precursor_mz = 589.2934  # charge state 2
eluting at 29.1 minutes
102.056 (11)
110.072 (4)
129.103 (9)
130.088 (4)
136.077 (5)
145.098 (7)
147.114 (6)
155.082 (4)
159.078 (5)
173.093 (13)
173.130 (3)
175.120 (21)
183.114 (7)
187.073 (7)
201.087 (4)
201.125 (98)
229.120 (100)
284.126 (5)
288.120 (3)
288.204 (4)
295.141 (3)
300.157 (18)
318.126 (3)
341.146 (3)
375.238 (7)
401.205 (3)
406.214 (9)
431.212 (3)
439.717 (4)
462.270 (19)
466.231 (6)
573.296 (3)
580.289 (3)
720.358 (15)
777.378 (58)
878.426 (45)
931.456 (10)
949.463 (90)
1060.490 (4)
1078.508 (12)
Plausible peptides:
#1 VEATGEESSIR, 99%
Monoisotopic mass: 1176.5622 Da; Mass error: +8.5 ppm; Matched intensity: 90%; Bond coverage: 9 of 10; Species: Homo sapiens; Measured neutral mass: 1176.572 Da
Peak annotations: 175.12 (y1), 288.20 (y2), 375.24 (y3), 462.27 (y4), 720.36 (y6), 777.38 (y7), 878.43 (y8), 439.72 (y8(2+)), 949.46 (y9), 1078.51 (y10), 229.12 (b2), 300.16 (b3), 401.21 (b4), 931.46 (y9-H2O), 466.23 (y9-H2O(2+)), 1060.49 (y10-H2O), 201.13 (a2), 580.29 (precursor-H2O(2+)), 145.10 (internal AT-CO), 155.08 (internal AT-H2O), 159.08 (internal TG), 173.09 (internal AT), 187.07 (internal GE), 201.09 (internal EA), 288.12 (internal TGE), 102.06 (immonium E)

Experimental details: Source organism: Homo sapiens. Sample details: method: Q Exactive, LC-MS/MS. MS/MS fragmentation: HCD.